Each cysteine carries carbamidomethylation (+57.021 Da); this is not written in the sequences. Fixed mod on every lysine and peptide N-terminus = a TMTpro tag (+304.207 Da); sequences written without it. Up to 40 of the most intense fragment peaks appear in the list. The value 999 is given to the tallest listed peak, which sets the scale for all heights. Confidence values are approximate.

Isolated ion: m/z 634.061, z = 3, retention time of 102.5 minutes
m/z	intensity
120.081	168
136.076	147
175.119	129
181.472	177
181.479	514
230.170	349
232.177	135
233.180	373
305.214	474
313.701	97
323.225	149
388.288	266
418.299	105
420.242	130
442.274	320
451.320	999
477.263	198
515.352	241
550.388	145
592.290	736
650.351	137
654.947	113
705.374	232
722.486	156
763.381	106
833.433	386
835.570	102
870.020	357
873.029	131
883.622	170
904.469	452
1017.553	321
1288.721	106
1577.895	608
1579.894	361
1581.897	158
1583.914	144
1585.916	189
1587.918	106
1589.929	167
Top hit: GDDLQAIKK
Certainty: firm, 99%
Monoisotopic mass: 1899.1611 Da
Fragment assignments:
  451.320 y1
  592.290 b3
  305.214 intact tag
  904.469 b6
  833.433 b5
  1017.553 b7
  705.374 b4
  477.263 b2
  883.622 y2
  654.947 y6^2

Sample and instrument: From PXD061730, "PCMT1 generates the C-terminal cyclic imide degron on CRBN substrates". Species listed for the study: Homo sapiens and Mus musculus. Conditions of this sample: run type: fraction series; material: hippocampus; tmt channels: wild type and Crbn knockout mice (4 each); fraction: 10. Digest: trypsin. Instrument = Orbitrap Eclipse; fragmentation = HCD.